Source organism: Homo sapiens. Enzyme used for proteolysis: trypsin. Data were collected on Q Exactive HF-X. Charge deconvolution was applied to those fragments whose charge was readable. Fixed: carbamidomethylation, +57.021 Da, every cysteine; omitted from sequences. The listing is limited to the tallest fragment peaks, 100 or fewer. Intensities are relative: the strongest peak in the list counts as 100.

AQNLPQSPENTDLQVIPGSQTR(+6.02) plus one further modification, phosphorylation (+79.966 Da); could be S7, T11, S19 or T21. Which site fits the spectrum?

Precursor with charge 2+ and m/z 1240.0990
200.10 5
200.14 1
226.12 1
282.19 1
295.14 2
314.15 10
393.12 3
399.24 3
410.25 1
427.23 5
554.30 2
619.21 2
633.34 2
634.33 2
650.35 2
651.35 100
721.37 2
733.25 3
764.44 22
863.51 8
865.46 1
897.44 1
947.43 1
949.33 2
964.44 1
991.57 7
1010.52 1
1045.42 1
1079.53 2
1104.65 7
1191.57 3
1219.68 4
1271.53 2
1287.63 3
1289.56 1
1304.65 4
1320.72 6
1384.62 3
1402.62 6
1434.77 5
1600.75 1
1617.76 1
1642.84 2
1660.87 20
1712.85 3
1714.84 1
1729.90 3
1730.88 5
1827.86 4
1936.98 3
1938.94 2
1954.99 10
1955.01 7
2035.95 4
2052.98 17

Position of the modification: S7. Written out: AQNLPQS(+79.97)PENTDLQVIPGSQTR(+6.02). When tested against y12 at 1320.72, y13 at 1434.77 and y15 at 1660.87, the placement at S7 holds and the placement at T11 does not. y6 at 651.35, y7 at 764.44 and y15 at 1660.87 can be matched with the modification on S7, but not with it on S19. Supporting ion data: y6 at 651.35, y7 at 764.44 and y15 at 1660.87. Fit: S7, not T21.

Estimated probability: 99%
Peak labels:
200.10  b2
226.12  int PQ
282.19  y2
314.15  b3
393.12  int PQS(+79.97)
399.24  a4
410.25  y3
427.23  b4
554.30  y5
619.21  int PQS(+79.97)PE
633.34  y6-H2O
634.33  b6-H2O
651.35  y6
721.37  b7-H3PO4
733.25  int PQS(+79.97)PEN
764.44  y7
863.51  y8
991.57  y9
1104.65  y10
1219.68  y11
1320.72  y12
1434.77  y13
1642.84  y15-H2O
1660.87  y15
1729.90  y16-H3PO4
1730.88  b16-H3PO4
1827.86  y16
1954.99  y18-H3PO4
2035.95  y18-NH3
2052.98  y18